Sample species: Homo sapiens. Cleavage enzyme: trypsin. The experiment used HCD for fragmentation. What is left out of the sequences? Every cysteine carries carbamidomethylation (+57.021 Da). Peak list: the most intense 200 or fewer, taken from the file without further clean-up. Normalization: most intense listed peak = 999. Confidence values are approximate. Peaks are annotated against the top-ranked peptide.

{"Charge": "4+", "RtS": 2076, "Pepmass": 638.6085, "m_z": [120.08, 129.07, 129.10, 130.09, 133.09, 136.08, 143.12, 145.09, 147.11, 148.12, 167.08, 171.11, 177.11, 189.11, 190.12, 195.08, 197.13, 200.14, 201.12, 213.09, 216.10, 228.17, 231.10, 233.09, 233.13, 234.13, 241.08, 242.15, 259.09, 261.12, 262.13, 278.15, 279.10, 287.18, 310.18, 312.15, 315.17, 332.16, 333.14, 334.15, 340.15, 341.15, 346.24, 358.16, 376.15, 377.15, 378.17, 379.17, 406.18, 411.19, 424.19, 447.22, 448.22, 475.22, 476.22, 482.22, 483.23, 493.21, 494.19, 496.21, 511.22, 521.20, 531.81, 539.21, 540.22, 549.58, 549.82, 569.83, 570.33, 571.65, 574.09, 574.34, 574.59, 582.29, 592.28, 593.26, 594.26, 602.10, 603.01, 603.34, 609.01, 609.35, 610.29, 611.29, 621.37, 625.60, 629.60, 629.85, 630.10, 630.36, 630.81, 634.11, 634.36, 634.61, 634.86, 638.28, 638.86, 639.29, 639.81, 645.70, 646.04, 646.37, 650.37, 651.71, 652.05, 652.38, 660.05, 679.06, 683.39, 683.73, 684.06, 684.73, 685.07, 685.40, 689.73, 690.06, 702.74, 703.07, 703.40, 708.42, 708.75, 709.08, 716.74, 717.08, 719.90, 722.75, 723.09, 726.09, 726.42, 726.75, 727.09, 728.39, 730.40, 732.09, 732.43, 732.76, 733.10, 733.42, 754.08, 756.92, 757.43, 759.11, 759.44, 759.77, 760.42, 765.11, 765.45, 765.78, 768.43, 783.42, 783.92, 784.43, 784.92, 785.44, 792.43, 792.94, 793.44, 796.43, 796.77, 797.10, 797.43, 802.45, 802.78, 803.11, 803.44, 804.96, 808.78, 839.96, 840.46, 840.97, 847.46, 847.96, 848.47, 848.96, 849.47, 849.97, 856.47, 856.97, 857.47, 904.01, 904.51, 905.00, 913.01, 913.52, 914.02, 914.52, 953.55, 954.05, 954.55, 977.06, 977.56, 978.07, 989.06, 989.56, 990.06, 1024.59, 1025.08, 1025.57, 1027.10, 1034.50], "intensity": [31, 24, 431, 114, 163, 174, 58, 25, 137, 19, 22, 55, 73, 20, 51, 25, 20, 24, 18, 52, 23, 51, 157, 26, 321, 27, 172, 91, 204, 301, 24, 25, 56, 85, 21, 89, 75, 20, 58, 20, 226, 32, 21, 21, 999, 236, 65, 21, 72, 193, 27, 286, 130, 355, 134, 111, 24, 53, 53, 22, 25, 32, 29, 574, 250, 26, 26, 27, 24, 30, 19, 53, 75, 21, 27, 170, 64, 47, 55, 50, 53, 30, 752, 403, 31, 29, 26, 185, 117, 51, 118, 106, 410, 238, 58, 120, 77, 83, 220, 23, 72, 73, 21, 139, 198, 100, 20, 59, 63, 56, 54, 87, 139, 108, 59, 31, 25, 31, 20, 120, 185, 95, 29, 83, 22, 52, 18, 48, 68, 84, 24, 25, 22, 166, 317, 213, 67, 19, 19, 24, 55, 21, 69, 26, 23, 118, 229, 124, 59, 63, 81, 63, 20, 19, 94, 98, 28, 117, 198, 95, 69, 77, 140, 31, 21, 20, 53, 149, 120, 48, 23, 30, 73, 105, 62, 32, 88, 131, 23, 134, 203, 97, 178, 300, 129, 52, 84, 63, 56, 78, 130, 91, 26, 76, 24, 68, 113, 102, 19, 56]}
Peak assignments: 147.11 is y1, 346.24 is y3, 760.42 is y6, 756.92 is y13++, 792.43 is y14++, 856.47 is y15++, 913.01 is y16++, 609.01 is y16+++, 977.06 is y17++, 651.71 is y17+++, 684.73 is y18+++, 708.42 is y19+++, 732.09 is y20+++, 765.11 is y21+++, 574.09 is y21++++, 259.09 is b2, 358.16 is b3, 802.45 is b22+++, 129.10 is y1-H2O, 130.09 is y1-NH3, 783.92 is y14-NH3++, 847.46 is y15-H2O++, 847.96 is y15-NH3++, 904.01 is y16-H2O++, 241.08 is b2-H2O, 340.15 is b3-H2O, 411.19 is b4-H2O, 482.22 is b5-H2O, 231.10 is a2, 634.36 is prec-NH3++++, 242.15 is internal VAA, 120.08 is Imm-F, 148.12 is y1 M+1, 341.15 is b3-H2O M+1, 483.23 is b5-H2O M+1, 609.35 is y16+++ M+1, 634.61 is prec-NH3++++ M+1, 634.86 is prec-NH3++++ M+2, 652.05 is y17+++ M+1, 652.38 is y17+++ M+2, 685.07 is y18+++ M+1, 685.40 is y18+++ M+2, 708.75 is y19+++ M+1, 709.08 is y19+++ M+2, 732.43 is y20+++ M+1, 732.76 is y20+++ M+2, 733.10 is y20+++ M+3, 765.45 is y21+++ M+1, 765.78 is y21+++ M+2, 784.43 is y14-NH3++ M+1, 784.92 is y14-NH3++ M+2, 792.94 is y14++ M+1, 793.44 is y14++ M+2, 802.78 is b22+++ M+1, 803.11 is b22+++ M+2, 803.44 is b22+++ M+3, 856.97 is y15++ M+1, 857.47 is y15++ M+2, 904.51 is y16-H2O++ M+1, 913.52 is y16++ M+1, 914.02 is y16++ M+2, 914.52 is y16++ M+3, 977.56 is y17++ M+1
What it could be: {"EEVAAVKIQAAFRGHIAREEAKK": 0.90}
Formula: C112H187N35O33; Explained intensity: 38%; Taxon: Homo sapiens; Precursor neutral mass: 2550.405 Da; Residues the ladder does not order: A11-A17, R18-E20, A21-K22